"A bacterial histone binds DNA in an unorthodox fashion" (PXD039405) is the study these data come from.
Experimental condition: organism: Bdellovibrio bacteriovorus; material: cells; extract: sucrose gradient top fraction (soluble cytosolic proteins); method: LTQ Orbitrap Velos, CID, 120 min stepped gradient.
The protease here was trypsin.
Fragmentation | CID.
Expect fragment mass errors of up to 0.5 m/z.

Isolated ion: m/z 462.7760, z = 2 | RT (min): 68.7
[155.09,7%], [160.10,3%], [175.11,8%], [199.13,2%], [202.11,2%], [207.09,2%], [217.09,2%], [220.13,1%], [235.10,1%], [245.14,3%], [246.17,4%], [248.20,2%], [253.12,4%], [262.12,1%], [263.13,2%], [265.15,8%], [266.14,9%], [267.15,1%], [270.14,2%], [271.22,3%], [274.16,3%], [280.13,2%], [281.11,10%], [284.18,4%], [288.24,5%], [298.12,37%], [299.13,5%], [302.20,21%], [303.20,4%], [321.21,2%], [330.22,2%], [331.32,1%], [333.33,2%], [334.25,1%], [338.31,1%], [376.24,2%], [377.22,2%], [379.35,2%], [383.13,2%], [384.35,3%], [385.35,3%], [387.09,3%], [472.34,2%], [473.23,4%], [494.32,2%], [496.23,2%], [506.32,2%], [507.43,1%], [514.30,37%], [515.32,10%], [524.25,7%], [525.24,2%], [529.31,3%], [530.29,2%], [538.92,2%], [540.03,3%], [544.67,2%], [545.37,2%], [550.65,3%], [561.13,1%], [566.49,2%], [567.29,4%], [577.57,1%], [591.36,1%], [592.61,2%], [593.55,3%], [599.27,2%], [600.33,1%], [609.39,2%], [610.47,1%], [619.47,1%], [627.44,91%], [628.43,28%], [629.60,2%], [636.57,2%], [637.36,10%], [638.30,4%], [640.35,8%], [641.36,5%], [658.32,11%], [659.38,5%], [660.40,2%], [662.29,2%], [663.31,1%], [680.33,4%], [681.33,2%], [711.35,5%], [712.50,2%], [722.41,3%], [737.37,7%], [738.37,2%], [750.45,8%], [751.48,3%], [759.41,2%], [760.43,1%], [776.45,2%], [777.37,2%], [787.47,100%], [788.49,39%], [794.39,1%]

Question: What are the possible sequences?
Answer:
  HC[Carbamidomethyl]LLLIR [99%]

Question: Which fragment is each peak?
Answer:
* 175.11 = y1
* 271.22 = y2-NH3
* 281.11 = b2-NH3
* 288.24 = y2
* 298.12 = b2
* 384.35 = y3-NH3
* 506.32 = b4-H2O
* 514.30 = y4
* 515.32 = y4 iso1
* 524.25 = b4
* 525.24 = b4 iso1
* 627.44 = y5
* 628.43 = y5 iso1
* 637.36 = b5
* 638.30 = b5 iso1
* 722.41 = a6
* 750.45 = b6
* 751.48 = b6 iso1
* 787.47 = y6
* 788.49 = y6 iso1

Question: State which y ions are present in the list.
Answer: y1, y2, y4, y5 and y6.

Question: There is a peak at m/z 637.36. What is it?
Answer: m/z 637.36, ion b5, the first 5 residues (HCLLL), charge 1+.

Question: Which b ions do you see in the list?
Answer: b2, b4, b5 and b6.